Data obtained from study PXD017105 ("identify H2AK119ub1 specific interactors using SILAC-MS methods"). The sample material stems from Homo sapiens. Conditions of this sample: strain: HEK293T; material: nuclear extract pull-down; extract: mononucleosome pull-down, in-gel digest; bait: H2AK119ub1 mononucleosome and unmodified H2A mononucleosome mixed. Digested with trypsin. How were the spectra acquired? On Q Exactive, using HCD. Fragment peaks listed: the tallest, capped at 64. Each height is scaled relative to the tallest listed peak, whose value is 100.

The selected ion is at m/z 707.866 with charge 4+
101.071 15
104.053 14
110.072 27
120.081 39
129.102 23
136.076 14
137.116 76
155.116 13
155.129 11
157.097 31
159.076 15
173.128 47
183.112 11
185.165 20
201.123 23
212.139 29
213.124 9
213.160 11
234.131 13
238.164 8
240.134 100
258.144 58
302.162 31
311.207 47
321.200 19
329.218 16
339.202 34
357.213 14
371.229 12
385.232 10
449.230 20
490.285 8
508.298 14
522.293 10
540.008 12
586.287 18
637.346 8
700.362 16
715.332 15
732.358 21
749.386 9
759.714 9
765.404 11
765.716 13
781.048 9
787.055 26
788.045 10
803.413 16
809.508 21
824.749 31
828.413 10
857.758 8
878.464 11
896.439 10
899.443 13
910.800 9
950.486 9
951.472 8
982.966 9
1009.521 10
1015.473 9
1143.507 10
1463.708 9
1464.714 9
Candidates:
1. VGTVIGSNK[Label:13C(6)15N(2)]LEQMPSK[Label:13C(6)15N(2)]EDAIEHFM[Oxidation]K[Label:13C(6)15N(2)] 99%
Modifications: a heavy SILAC label on K9, a heavy SILAC label on K16, oxidation on M24 and a heavy SILAC label on K25; Chemical formula: C103[13C]18H198N26[15N]6O40S2; Calculated monoisotopic mass: 2827.4310 Da; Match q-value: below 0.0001; Protein: Poly [ADP-ribose] polymerase 1 (PARP1, P09874); Position in protein: 592-616; Protein's organism: Homo sapiens; Precursor neutral mass: 2827.435 Da
Ion assignments:
155.129,y1
302.162,y2
449.230,y3
586.287,y4
715.332,y5
828.413,y6
899.443,y7
1143.507,y9
1463.708,y12
732.358,y12++
982.966,y16++
787.055,y20+++
824.749,y21+++
857.758,y22+++
157.097,b2
258.144,b3
357.213,b4
137.116,y1-H2O
238.164,y2-CH4SO
385.232,y3-CH4SO
522.293,y4-CH4SO
950.486,y8-CH4SO
700.362,y12-CH4SO++
240.134,b3-H2O
339.202,b4-H2O
129.102,a2
329.218,a4
159.076,int. GT
173.128,int. TV-CO
183.112,int. TV-H2O
185.165,int. VI-CO
201.123,int. TV
213.160,int. VI
321.200,int. PSK[Label:13C(6)15N(2)]
371.229,int. GTVI
101.071,Imm-Q
104.053,Imm-M
110.072,Imm-H
120.081,Imm-F
1464.714,y12 isotope